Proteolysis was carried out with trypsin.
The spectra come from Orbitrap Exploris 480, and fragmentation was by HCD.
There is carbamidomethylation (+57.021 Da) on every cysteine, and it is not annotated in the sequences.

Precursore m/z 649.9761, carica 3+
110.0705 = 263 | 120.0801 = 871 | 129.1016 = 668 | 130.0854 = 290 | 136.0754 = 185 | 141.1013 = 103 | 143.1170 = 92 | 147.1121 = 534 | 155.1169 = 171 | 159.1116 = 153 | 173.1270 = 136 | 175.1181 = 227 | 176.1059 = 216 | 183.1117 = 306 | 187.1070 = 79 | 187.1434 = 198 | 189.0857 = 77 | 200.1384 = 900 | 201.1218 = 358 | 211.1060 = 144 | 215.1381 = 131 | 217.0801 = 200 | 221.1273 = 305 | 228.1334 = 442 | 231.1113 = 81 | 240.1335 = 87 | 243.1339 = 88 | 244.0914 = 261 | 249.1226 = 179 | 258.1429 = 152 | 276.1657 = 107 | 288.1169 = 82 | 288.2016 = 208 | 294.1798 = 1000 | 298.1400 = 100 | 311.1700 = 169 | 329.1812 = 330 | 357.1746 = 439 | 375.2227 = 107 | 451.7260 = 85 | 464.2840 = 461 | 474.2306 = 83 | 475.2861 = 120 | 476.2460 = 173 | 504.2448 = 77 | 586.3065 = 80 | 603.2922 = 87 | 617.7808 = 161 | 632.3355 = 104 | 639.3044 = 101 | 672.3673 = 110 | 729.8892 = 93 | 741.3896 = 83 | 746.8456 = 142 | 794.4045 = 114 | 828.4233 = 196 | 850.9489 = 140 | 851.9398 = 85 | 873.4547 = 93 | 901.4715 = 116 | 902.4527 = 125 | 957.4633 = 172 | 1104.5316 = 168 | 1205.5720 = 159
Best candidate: NLEVTDATFESHESLQK (prob. 0.99)
Modified residues: none | Calculated monoisotopic mass: 1946.9222 Da | Backbone bonds with an ion: 10 of 16 | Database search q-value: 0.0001 | Precursor neutral mass: 1946.906 Da
Fragment annotation:
- 110.0705: immonium H
- 120.0801: immonium F
- 129.1016: y1-H2O+
- 130.0854: y1-NH3+
- 147.1121: y1+
- 200.1384: a2+
- 211.1060: b2-NH3+
- 228.1334: b2+
- 258.1429: y2-NH3+
- 288.1169: int(TDA)
- 329.1812: a3+
- 357.1746: b3+
- 475.2861: y4+
- 603.2922: y10++
- 741.3896: y6+
- 746.8456: y13++
- 828.4233: y7+
- 957.4633: y8+
- 1104.5316: y9+
- 1205.5720: y10+